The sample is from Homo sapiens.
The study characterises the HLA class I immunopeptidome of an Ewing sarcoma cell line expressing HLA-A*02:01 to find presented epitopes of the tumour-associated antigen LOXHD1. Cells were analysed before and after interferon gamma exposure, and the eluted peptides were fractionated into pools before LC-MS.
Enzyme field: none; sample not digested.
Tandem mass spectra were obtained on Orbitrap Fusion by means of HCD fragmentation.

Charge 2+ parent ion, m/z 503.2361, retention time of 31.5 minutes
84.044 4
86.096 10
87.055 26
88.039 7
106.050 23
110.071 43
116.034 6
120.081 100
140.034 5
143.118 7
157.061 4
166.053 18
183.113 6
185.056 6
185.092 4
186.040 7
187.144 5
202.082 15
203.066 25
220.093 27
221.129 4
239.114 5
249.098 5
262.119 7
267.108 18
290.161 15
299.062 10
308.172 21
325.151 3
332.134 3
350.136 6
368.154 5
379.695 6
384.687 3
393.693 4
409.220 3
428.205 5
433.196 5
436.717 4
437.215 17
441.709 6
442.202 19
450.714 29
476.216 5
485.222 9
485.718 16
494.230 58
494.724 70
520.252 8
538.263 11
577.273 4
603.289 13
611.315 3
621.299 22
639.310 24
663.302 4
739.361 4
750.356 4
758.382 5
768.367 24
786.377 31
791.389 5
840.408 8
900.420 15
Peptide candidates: {"GIHETTFNS": "99%"}
Modified residues: none
Formula: C43H64N12O16
Calculated mass: 1004.4563 Da
Error: +1.3 ppm
Matched intensity: 81%
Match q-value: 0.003
Precursor neutral mass: 1004.458 Da
Assigned peaks:
120.081	immonium F
494.724	precursor-NH3++
494.230	precursor-H2O++
110.071	immonium H
786.377	b7
450.714	b8++
220.093	y2
87.055	immonium N
203.066	y2-NH3
639.310	b6
768.367	b7-H2O
106.050	y1
621.299	b6-H2O
308.172	b3
442.202	b8-NH3++
267.108	internal HE
437.215	b4
202.082	y2-H2O
900.420	b8
290.161	b3-H2O
538.263	b5
86.096	immonium L/I
520.252	b5-H2O
88.039	y1-H2O
262.119	internal FN
143.118	a2
350.136	y3-NH3
441.709	b8-H2O++
249.098	internal HE-H2O
239.114	internal HE-CO
758.382	a7
368.154	internal HET
84.044	immonium E-H2O
393.693	b7++
409.220	a4
611.315	a6
384.687	b7-H2O++